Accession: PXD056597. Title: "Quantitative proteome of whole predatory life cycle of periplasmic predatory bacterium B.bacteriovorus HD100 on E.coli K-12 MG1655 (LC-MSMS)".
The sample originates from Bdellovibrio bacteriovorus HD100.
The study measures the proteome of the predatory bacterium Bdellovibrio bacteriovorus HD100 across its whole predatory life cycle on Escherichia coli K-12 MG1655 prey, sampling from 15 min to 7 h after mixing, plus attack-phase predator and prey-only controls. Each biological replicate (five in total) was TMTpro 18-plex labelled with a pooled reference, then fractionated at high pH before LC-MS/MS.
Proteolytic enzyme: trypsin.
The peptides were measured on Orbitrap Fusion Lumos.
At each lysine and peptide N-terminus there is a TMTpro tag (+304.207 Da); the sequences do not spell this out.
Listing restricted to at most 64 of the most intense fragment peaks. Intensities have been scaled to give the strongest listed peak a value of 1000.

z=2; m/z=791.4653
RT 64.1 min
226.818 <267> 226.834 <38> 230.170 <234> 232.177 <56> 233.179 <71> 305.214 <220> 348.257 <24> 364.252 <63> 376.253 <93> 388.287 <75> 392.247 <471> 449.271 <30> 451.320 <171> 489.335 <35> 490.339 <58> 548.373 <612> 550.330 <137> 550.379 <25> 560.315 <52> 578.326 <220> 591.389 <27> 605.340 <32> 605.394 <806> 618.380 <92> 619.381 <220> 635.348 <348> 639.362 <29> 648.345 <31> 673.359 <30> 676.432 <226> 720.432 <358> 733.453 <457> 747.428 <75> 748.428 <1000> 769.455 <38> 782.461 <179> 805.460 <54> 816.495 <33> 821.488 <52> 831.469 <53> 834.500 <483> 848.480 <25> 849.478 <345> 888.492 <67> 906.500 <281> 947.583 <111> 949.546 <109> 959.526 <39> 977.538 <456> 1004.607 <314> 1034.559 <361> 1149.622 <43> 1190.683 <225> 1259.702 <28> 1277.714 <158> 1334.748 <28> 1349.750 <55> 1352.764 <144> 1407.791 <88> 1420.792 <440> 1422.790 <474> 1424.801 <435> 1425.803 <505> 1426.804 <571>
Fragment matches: 748.43 = b(4) | 605.39 = y(3) | 548.37 = y(2) | 834.50 = y(6) | 392.25 = b(1) | 733.45 = y(5) | 977.54 = b(7) | 1034.56 = b(8) | 720.43 = a(4) | 635.35 = b(3) | 849.48 = b(5) | 1004.61 = y(8) | 906.50 = b(6) | 676.43 = y(4) | 1190.68 = y(9) | 578.33 = b(2) | 305.21 = tag ion | 782.46 = prec-18^2+ | 451.32 = y(1) | 550.33 = a(2) | 947.58 = y(7) | 949.55 = a(7) | 888.49 = b(6)-18 | 364.25 = a(1) | 831.47 = b(5)-18 | 560.32 = b(2)-18 | 821.49 = a(5) | 959.53 = b(7)-18 | 816.50 = y(6)-18
Peptide matches: {"SWGLTGAGPK": "99%"}
Chemical formula: C60[13C]14H118N14[15N]4O19
Explained intensity: 64%
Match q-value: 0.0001
Organism: Bdellovibrio bacteriovorus
Order not fixed by the main ion series: none